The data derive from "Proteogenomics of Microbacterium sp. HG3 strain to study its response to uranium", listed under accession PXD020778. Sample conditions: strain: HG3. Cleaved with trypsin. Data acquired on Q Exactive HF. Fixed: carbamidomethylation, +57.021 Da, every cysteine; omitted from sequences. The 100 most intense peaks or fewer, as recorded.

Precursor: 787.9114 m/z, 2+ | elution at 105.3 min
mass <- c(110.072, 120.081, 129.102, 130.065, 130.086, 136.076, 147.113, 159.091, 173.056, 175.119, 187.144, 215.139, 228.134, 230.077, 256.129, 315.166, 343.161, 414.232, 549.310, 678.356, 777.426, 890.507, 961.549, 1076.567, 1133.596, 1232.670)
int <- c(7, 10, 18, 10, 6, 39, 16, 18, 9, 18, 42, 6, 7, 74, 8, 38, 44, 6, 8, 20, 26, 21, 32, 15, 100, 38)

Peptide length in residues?
A total of 15 residues.

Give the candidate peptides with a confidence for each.
DGGLVGDALVEQFVR
Probability correct: 0.99

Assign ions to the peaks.
imm(F) 120.08 | b2 173.06 | y1 175.12 | internal-GGL 228.13 | b3 230.08 | a4 315.17 | b4 343.16 | y4 549.31 | y5 678.36 | y6 777.43 | y7 890.51 | y8 961.55 | y9 1076.57 | y10 1133.60 | y11 1232.67